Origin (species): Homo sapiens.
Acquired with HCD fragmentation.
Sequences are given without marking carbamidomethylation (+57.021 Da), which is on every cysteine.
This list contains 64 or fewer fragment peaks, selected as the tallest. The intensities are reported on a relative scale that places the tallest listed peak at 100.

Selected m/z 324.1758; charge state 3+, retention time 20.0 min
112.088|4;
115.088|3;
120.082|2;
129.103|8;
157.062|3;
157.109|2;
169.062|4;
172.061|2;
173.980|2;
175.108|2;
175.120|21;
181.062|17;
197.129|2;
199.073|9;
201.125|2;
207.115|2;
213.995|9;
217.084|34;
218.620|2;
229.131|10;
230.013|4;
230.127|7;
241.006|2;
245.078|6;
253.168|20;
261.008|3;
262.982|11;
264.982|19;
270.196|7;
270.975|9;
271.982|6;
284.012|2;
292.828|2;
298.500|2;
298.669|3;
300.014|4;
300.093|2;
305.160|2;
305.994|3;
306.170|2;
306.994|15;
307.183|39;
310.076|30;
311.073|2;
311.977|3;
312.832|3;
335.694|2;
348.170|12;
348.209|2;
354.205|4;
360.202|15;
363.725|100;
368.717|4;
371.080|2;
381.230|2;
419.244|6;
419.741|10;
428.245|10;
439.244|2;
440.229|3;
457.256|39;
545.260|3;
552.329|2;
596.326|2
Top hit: DELRPGQR, very high
PTMs: none | Molecular formula: C39H67N15O14 | Theoretical neutral mass: 969.4992 Da | Precursor error: +6.6 ppm | Cleavages seen: 6 of 7 | Protein match: Protein VAC14 homolog (VAC14, Q08AM6) | Neutral mass: 969.506 Da | Residues the ladder does not order: G6-Q7
Labelled peaks:
  175.120 y1
  360.202 y3
  457.256 y4
  229.131 y4++
  307.183 y5++
  363.725 y6++
  428.245 y7++
  245.078 b2
  157.109 y1-H2O
  439.244 y4-H2O
  440.229 y4-NH3
  596.326 y5-NH3
  298.669 y5-NH3++
  419.244 y7-H2O++
  217.084 a2
  270.196 LR internal
  112.088 immonium R-NH3